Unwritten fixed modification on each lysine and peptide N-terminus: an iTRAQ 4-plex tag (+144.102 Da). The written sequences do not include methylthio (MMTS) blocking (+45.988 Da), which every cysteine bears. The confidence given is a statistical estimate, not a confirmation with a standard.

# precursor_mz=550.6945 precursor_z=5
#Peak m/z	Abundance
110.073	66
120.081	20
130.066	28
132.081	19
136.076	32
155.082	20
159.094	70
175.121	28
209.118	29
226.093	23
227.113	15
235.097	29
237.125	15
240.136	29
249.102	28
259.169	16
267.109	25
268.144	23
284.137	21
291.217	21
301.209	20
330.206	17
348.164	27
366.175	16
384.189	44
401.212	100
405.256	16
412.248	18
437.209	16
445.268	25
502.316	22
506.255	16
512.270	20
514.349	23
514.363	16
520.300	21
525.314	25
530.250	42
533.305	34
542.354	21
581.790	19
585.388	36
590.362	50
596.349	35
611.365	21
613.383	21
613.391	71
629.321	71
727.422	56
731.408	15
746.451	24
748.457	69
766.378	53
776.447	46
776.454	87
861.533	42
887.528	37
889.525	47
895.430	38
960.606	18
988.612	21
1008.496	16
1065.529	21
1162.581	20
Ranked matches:
1) RQIAYLVNQGWNPGIEHVEPER (99%)
Modified residues: only the fixed ones
Precursor mass error: +5.2 ppm
Matched intensity: 56%
Backbone bonds with an ion: 15 of 21
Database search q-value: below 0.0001
Source protein: Ribulose bisphosphate carboxylase small subunit (cbbS-2, B7JB29)
Species: Acidithiobacillus ferrooxidans
Order not fixed by the main ion series: Q2-I3, N8-N12, P20-E21
Ions assigned: {"y3": 401.212, "b5": 776.454, "y5": 629.321, "b4": 613.391, "imm. W": 159.094, "a5": 748.457, "imm. H": 110.073, "y6": 766.378, "b6": 889.525, "y3-NH3": 384.189, "y4": 530.250, "y7": 895.430, "imm. Y": 136.076, "y1": 175.121, "internal EHV-H2O": 348.164, "internal EH": 267.109, "b6(2+)": 445.268, "y9": 1065.529, "b7": 988.612, "b3": 542.354, "y10": 1162.581, "b1": 301.209, "internal PG": 155.082, "y10(2+)": 581.790, "b2-NH3": 412.248, "a7": 960.606, "a3": 514.363, "internal EHV": 366.175, "internal GIEH": 437.209, "y8": 1008.496}

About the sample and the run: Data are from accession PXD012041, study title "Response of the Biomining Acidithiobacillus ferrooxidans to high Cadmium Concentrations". The sample comes from Acidithiobacillus ferrooxidans ATCC 53993. Recorded for this sample: strain: ATCC 53993; material: cells; itraq mix: control (114), adapted to 100 mM CdSO4 (115), 60 min shock in 75 mM CdSO4 (116). For digestion, trypsin was used. Data acquired on TripleTOF 5600.